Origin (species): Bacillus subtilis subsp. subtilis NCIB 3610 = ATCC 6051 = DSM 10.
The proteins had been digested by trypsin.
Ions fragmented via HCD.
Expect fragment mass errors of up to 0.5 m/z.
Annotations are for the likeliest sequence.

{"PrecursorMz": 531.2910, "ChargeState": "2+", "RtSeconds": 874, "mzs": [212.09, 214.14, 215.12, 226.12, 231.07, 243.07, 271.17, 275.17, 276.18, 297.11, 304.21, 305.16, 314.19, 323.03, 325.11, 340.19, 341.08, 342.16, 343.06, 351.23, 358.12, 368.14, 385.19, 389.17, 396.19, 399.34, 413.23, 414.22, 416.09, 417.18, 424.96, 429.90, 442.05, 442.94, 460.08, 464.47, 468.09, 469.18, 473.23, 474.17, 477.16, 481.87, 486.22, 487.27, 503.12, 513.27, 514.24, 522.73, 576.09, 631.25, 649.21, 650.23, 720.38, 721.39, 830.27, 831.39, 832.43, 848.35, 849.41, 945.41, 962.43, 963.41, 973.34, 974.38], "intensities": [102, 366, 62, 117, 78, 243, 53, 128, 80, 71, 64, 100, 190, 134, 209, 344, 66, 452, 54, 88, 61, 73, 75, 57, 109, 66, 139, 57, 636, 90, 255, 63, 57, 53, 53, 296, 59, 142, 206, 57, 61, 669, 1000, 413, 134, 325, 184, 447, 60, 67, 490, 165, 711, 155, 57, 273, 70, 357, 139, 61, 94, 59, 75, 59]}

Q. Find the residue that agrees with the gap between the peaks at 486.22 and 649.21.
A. Measured gap 162.99 versus residue mass 163.06: a match to tyrosine (Y).

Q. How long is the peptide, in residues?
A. Residues: 9.

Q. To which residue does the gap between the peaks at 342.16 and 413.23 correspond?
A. The spacing comes out at 71.07. That corresponds to alanine (A), residue mass 71.04.

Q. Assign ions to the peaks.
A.
m/z 486.22: y4
m/z 720.38: y6
m/z 481.87: y8 2+
m/z 649.21: y5
m/z 342.16: b3
m/z 522.73: parent-H2O 2+
m/z 487.27: y4 M+1
m/z 214.14: b2
m/z 848.35: y7
m/z 831.39: y7-NH3
m/z 424.96: y7 2+
m/z 325.11: b3-NH3
m/z 314.19: a3
m/z 650.23: y5 M+1
m/z 721.39: y6 M+1
m/z 469.18: y4-NH3
m/z 849.41: y7 M+1
m/z 413.23: b4
m/z 275.17: y2
m/z 396.19: b4-NH3
m/z 962.43: y8
m/z 385.19: a4
m/z 832.43: y7-NH3 M+1
m/z 945.41: y8-NH3
m/z 963.41: y8 M+1
m/z 389.17: y3

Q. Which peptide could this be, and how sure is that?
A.
#1 VNQAYPNKK: firm, 99%

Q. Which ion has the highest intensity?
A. The peak at m/z 486.22 comes from y4, that is, the last 4 residues (PNKK), charge 1+.

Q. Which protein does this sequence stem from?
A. Uncharacterized phosphatase PhoE (phoE, O07617), residues 125 to 133.

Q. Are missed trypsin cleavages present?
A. 1 (after K8).